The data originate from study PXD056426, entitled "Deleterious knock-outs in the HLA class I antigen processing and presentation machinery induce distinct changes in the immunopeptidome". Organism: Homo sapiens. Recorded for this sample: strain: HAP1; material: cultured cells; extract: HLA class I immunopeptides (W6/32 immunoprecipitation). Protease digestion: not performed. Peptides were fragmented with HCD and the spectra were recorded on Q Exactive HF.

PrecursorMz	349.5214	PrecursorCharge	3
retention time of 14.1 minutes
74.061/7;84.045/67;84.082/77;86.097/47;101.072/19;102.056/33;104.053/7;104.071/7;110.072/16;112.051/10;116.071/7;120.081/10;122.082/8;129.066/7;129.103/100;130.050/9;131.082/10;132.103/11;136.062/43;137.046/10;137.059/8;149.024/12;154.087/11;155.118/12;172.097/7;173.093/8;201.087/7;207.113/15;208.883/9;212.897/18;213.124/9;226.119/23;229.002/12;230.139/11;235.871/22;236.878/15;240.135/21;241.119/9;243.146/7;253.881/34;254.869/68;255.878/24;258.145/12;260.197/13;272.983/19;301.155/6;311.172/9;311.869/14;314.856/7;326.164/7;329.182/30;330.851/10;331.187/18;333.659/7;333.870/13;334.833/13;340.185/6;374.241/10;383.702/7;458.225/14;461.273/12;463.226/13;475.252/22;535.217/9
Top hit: KEAEQSNKL, 0.99
Molecular formula: C43H75N13O17; Mass error: +1.9 ppm; Share of listed intensity explained: 34%; Backbone bonds with an ion: 7 of 8; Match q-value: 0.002; Protein: Zinc finger protein 318 (ZNF318, Q5VUA4); Species: Homo sapiens
Explained peaks:
74.061/7 none;84.045/67 imm(E-H2O);84.082/77 imm(K-NH3);86.097/47 imm(L/I);101.072/19 imm(Q);102.056/33 imm(E);104.053/7 none;104.071/7 none;110.072/16 none;112.051/10 none;116.071/7 none;120.081/10 none;122.082/8 none;129.066/7 none;129.103/100 none;130.050/9 none;131.082/10 none;132.103/11 y1;136.062/43 none;137.046/10 none;137.059/8 none;149.024/12 none;154.087/11 none;155.118/12 none;172.097/7 none;173.093/8 none;201.087/7 none;207.113/15 none;208.883/9 none;212.897/18 none;213.124/9 none;226.119/23 none;229.002/12 none;230.139/11 none;235.871/22 none;236.878/15 none;240.135/21 b2-H2O;241.119/9 b2-NH3;243.146/7 none;253.881/34 none;254.869/68 none;255.878/24 none;258.145/12 b2;260.197/13 y2;272.983/19 none;301.155/6 none;311.172/9 b3-H2O;311.869/14 none;314.856/7 none;326.164/7 none;329.182/30 b3;330.851/10 none;331.187/18 none;333.659/7 none;333.870/13 none;334.833/13 none;340.185/6 none;374.241/10 y3;383.702/7 none;458.225/14 b4;461.273/12 y4;463.226/13 none;475.252/22 none;535.217/9 none